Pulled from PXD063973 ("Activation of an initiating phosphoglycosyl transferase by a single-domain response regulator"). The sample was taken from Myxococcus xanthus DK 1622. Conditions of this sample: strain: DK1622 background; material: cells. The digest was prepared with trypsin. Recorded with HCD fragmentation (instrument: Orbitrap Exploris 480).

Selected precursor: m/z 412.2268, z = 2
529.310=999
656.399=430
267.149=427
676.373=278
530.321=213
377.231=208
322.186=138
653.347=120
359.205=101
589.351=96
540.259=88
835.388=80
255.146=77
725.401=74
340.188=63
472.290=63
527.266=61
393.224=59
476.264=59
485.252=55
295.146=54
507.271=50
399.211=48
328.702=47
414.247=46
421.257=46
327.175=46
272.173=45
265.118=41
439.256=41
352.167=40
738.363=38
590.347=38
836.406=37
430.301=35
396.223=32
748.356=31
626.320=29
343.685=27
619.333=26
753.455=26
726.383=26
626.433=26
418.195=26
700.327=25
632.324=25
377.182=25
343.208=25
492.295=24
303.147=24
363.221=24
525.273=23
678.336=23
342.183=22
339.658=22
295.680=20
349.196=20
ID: FFGISPR (confidence 45%); FFGLSPR (confidence 45%)
The I/L forms fit the peaks equally well.
Precursor neutral mass: 822.439 Da
Labelled peaks under the best match:
529.310=999 y5
656.399=430 unassigned
267.149=427 a2
676.373=278 unassigned
530.321=213 unassigned
377.231=208 unassigned
322.186=138 unassigned
653.347=120 unassigned
359.205=101 y3
589.351=96 unassigned
540.259=88 unassigned
835.388=80 unassigned
255.146=77 y2-NH3
725.401=74 unassigned
340.188=63 unassigned
472.290=63 y4
527.266=61 unassigned
393.224=59 unassigned
476.264=59 unassigned
485.252=55 unassigned
295.146=54 b2
507.271=50 unassigned
399.211=48 unassigned
328.702=47 unassigned
414.247=46 unassigned
421.257=46 unassigned
327.175=46 unassigned
272.173=45 y2
265.118=41 unassigned
439.256=41 unassigned
352.167=40 b3
738.363=38 unassigned
590.347=38 unassigned
836.406=37 unassigned
430.301=35 unassigned
396.223=32 unassigned
748.356=31 unassigned
626.320=29 unassigned
343.685=27 unassigned
619.333=26 unassigned
753.455=26 unassigned
726.383=26 unassigned
626.433=26 unassigned
418.195=26 unassigned
700.327=25 unassigned
632.324=25 unassigned
377.182=25 unassigned
343.208=25 unassigned
492.295=24 unassigned
303.147=24 unassigned
363.221=24 unassigned
525.273=23 unassigned
678.336=23 unassigned
342.183=22 unassigned
339.658=22 unassigned
295.680=20 unassigned
349.196=20 unassigned